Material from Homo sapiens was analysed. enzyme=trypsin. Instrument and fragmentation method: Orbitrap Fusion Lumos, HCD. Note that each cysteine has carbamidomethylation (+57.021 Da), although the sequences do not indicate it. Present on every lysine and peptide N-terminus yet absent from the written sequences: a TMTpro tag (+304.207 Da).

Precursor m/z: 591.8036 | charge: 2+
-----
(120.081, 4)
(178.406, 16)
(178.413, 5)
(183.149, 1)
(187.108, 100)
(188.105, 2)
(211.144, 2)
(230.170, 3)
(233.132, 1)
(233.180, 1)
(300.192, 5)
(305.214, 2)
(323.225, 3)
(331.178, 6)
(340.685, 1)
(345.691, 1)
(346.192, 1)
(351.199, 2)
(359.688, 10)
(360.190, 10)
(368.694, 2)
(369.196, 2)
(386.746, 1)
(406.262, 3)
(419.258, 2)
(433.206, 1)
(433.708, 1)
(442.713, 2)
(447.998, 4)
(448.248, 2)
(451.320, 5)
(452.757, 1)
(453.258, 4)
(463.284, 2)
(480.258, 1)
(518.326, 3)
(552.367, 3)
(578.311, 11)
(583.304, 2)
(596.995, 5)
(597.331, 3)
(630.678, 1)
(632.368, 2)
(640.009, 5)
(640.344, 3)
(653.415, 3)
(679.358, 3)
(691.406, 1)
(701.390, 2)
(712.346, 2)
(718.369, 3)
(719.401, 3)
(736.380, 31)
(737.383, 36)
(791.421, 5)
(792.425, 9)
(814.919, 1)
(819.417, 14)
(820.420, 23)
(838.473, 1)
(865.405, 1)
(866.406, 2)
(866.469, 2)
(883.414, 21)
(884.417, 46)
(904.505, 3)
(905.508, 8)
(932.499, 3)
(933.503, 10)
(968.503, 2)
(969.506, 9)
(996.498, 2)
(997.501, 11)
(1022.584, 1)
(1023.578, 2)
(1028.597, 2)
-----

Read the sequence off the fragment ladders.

Neutral mass 1181.593 Da (precursor m/z 591.8036, 2+).

The b series goes from the N-terminus, and its starting value is a proton (1.007):
b1 406.262: +405.255 = T with the terminal +304.21
b2 463.284: +57.022 = G
b3 578.311: +115.027 = D
b4 679.358: +101.047 = T
b5 736.380: +57.022 = G
b6 883.414: +147.034 = M(+15.99)
b7 996.498: +113.084 = L/I
(MH+ - H2O) less the final b ion: 168.09 = a gap (could be A + P, in either order)

Partial sequence: TGDTGM(ox)L<gap 168.09>. Any L could be I.

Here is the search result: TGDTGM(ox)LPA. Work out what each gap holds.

PA weighs 168.090, for the gap of 168.09.
Peptide mass: 1181.592 Da (calculated).

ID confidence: 0.99
Interpreted peaks: 187.108 (y2) | 300.192 (y3) | 305.214 (cleaved tag) | 406.262 (b1) | 463.284 (b2) | 578.311 (b3) | 679.358 (b4) | 718.369 (b5-H2O) | 736.380 (b5) | 819.417 (b6-CH4SO) | 865.405 (b6-H2O) | 883.414 (b6) | 932.499 (b7-CH4SO) | 968.503 (a7) | 996.498 (b7)